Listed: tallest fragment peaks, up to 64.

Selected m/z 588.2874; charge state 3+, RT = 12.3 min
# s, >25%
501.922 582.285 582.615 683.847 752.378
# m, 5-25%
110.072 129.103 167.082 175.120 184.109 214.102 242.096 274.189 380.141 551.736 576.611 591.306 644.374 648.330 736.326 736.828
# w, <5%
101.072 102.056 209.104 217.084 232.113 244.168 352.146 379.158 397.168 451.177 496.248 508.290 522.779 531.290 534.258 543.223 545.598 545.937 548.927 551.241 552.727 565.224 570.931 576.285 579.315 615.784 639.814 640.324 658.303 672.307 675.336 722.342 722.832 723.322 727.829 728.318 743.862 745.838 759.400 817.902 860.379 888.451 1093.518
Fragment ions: 582.615 -> precursor-NH3+++, 582.285 -> precursor-H2O+++, 752.378 -> y12++, 683.847 -> y11++, 501.922 -> y12+++, 274.189 -> y2+, 648.330 -> y10++, 110.072 -> immonium H, 736.828 -> b12-NH3++, 591.306 -> y9++, 175.120 -> y1+, 644.374 -> y5+, 242.096 -> b2-H2O+, 380.141 -> b3-NH3+, 551.736 -> b9-NH3++, 736.326 -> b12-H2O++, 743.862 -> y12-NH3++, 672.307 -> b11-NH3++, 545.937 -> y13+++ iso1, 817.902 -> y13++, 551.241 -> b9-H2O++, 522.779 -> y8++, 675.336 -> y11-NH3++, 888.451 -> y7+, 232.113 -> a2+, 101.072 -> a1+, 397.168 -> b3+, 639.814 -> y10-NH3++, 379.158 -> b3-H2O+, 545.598 -> y13+++, 451.177 -> b4-NH3+, 565.224 -> b5-NH3+, 531.290 -> y4+, 759.400 -> y6+, 209.104 -> internal HA, 102.056 -> immonium E
Leading candidate: QMHANHREDIQEVR
Confidence: confident
Alternative assignments: none close
Monoisotopic mass: 1761.8329 Da; Matched intensity: 83%; Bond coverage: 12 of 13; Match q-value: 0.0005; Protein: Elongation factor G (fusA, A0A8S0W1Y7); Residues: 356-369; Taxon: Acididesulfobacillus acetoxydans; Neutral mass: 1761.840 Da

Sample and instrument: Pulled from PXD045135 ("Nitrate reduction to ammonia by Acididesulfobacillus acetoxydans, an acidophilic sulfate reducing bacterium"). Origin (species): Acididesulfobacillus acetoxydans. Conditions of this sample: strain: DSM 29876; material: cells; medium: anoxic basal medium with glycerol and yeast extract; time: mid-exponential phase; treatment: sulfate as electron acceptor (20 mM sulfate). The protease used was trypsin. Instrument and fragmentation method: Orbitrap Exploris 480, HCD.